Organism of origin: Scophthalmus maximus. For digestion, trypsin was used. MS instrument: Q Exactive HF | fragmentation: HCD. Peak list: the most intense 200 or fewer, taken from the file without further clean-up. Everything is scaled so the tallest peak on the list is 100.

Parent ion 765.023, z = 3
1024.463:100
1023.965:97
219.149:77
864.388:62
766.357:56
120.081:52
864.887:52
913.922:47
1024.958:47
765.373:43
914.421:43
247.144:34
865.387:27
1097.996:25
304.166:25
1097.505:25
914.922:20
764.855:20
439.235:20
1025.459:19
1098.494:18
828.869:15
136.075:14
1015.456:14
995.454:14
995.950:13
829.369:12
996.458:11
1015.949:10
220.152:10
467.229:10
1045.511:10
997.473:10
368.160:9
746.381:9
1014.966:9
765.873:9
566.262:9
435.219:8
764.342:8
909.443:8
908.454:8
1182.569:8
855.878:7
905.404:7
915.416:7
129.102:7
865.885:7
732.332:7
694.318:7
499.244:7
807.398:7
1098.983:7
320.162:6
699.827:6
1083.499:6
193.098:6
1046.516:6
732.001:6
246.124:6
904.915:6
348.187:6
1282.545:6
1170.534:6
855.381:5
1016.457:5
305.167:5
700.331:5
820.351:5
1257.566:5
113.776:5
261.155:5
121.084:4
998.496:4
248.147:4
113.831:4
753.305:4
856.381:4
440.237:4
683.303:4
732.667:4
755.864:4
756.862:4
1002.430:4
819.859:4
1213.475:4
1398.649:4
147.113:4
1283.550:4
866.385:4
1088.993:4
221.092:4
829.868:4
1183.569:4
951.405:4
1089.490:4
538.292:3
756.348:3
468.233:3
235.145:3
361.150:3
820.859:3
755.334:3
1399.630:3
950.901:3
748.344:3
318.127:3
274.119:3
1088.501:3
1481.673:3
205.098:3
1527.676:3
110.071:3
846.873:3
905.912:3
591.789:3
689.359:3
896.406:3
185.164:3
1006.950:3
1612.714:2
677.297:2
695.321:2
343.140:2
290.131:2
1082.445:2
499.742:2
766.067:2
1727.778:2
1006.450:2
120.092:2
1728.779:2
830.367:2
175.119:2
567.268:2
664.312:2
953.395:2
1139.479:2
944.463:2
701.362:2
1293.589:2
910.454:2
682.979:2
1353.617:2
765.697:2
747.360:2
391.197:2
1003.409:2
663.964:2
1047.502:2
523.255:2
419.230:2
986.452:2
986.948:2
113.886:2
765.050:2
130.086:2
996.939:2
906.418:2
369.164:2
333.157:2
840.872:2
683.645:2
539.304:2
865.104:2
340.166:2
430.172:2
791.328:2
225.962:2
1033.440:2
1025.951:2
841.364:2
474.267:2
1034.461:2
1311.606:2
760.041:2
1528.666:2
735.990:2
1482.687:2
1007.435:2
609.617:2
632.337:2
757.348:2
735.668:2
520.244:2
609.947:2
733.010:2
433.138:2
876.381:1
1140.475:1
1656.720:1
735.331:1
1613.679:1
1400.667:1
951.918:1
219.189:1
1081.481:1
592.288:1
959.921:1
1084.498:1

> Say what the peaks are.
{"110.07": "H immonium", "120.08": "F immonium", "121.08": "F immonium 13C", "129.10": "y(1)-H2O", "130.09": "y(1)-NH3", "136.08": "Y immonium", "147.11": "y(1)", "193.10": "int. GY-CO", "205.10": "int. FG", "219.15": "a(2)", "220.15": "a(2) 13C", "221.09": "int. GY", "247.14": "b(2)", "248.15": "b(2) 13C", "261.16": "y(2)", "304.17": "b(3)", "305.17": "b(3) 13C", "320.16": "int. GYV", "348.19": "y(3)", "368.16": "int. FGY", "369.16": "int. FGY 13C", "391.20": "int. GYVA", "435.22": "y(4)", "439.24": "a(4)", "440.24": "a(4) 13C", "467.23": "b(4)", "468.23": "b(4) 13C", "523.26": "y(9)++", "566.26": "y(5)", "567.27": "y(5) 13C", "591.79": "y(10)++", "592.29": "y(10)++ 13C", "677.30": "y(6)-NH3", "682.98": "y(18)+++", "694.32": "y(6)", "695.32": "y(6) 13C", "699.83": "y(12)++", "700.33": "y(12)++ 13C", "732.00": "y(19)+++", "732.33": "y(19)+++ 13C", "732.67": "y(19)+++ 13C2", "755.33": "y(13)-H2O++", "807.40": "y(7)", "819.86": "y(14)-H2O++", "820.35": "y(14)-NH3++", "820.86": "y(14)-NH3++ 13C", "828.87": "y(14)++", "829.37": "y(14)++ 13C", "829.87": "y(14)++ 13C2", "830.37": "y(14)++ 13C3", "855.38": "y(15)-H2O++", "855.88": "y(15)-H2O++ 13C", "856.38": "y(15)-H2O++ 13C2", "864.39": "y(15)++", "864.89": "y(15)++ 13C", "865.39": "y(15)++ 13C2", "865.89": "y(15)++ 13C3", "904.92": "y(16)-H2O++", "905.40": "y(16)-NH3++", "905.91": "y(16)-NH3++ 13C", "906.42": "y(16)-NH3++ 13C2", "908.45": "y(8)", "913.92": "y(16)++", "914.42": "y(16)++ 13C", "914.92": "y(16)++ 13C2", "915.42": "y(16)++ 13C3", "986.45": "y(17)-H2O++", "986.95": "y(17)-H2O++ 13C", "995.45": "y(17)++", "995.95": "y(17)++ 13C", "996.46": "y(17)++ 13C2", "1014.97": "y(18)-H2O++", "1015.46": "y(18)-NH3++", "1015.95": "y(18)-NH3++ 13C", "1016.46": "y(18)-NH3++ 13C2", "1023.97": "y(18)++", "1024.46": "y(18)++ 13C", "1024.96": "y(18)++ 13C2", "1025.46": "y(18)++ 13C3", "1045.51": "y(9)", "1046.52": "y(9) 13C", "1088.50": "y(19)-H2O++", "1097.51": "y(19)++", "1182.57": "y(10)", "1183.57": "y(10) 13C", "1293.59": "y(11)-H2O", "1311.61": "y(11)", "1398.65": "y(12)", "1527.68": "y(13)", "1656.72": "y(14)"}

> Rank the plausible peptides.
VFGYVAEESEHHTLQMSSNK, probability 99%
Probable second peptide in the scan: FVGGSSQISEC(+57.02)MAR, 2+, precursor 764.85. Ions: y(1) 175.12, y(6) 753.31, y(7) 866.39, y(9) 1081.48, y(12) 1282.55